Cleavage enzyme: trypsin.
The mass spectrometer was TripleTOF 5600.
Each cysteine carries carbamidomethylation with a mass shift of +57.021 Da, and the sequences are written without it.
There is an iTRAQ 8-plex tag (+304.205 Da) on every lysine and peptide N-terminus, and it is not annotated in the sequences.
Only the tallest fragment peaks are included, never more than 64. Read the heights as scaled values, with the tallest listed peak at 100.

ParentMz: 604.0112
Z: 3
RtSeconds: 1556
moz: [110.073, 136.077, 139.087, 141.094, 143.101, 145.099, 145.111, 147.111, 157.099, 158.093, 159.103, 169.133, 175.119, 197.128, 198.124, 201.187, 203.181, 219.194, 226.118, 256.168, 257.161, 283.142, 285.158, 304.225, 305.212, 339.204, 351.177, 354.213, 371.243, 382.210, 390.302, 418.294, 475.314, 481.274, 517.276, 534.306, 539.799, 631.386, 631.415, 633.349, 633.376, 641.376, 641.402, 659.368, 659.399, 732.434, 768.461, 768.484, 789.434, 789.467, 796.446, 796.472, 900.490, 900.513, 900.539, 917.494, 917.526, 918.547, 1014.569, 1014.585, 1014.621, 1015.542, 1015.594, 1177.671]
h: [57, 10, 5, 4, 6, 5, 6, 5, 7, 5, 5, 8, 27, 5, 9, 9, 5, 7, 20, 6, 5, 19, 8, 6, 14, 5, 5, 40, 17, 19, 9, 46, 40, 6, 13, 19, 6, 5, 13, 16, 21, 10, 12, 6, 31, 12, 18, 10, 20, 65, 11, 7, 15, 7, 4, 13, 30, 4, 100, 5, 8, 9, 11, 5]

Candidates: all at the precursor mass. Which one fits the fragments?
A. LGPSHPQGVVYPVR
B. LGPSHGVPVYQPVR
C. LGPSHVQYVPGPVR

LGPSHPQGVVYPVR, option A. b and y ions matched: 14 for A, 7 for B and 7 for C.

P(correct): 0.99
Fragment annotation: y(1) (175.119) | y(3) (371.243) | y(4) (534.306) | y(5) (633.376) | y(6) (732.434) | y(7) (789.467) | y(8) (917.526) | y(9) (1014.569) | b(1) (418.294) | b(2) (475.314) | b(4) (659.399) | b(5) (796.472) | b(8)^2 (539.799) | b(9) (1177.671) | y(1)-17 (158.093) | y(2)-17 (257.161) | y(3)-17 (354.213) | y(4)-17 (517.276) | y(8)-17 (900.490) | y(12)-18^2 (659.368) | b(4)-18 (641.402) | a(1) (390.302) | internal-GV (157.099) | internal-PV-28 (169.133) | internal-PV (197.128) | internal-PQ-28 (198.124) | internal-PQ (226.118) | internal-GVV (256.168) | internal-PQG (283.142) | internal-QGV (285.158) | internal-PQGV (382.210) | imm(H) (110.073) | imm(Y) (136.077) | whole tag (305.212)